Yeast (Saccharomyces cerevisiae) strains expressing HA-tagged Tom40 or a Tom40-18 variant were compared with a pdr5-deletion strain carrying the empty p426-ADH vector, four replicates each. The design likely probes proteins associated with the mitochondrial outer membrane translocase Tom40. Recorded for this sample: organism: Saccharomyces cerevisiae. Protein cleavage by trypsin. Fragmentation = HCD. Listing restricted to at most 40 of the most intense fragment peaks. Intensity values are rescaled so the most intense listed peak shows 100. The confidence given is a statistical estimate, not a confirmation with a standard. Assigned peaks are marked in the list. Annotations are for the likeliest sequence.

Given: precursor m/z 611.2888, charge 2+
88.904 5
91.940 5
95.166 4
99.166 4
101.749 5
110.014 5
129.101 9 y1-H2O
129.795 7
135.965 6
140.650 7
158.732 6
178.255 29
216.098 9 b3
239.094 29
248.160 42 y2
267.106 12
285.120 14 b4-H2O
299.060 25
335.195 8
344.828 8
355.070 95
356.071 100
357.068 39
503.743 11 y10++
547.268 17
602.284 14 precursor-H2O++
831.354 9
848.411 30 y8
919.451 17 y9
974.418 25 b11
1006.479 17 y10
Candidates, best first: {"AGSSAGANKDDTK": 0.90}
Modifications: none; Formula: C47H80N16O22; Calculated monoisotopic mass: 1220.5633 Da; Intensity explained: 31%; Precursor neutral mass: 1220.563 Da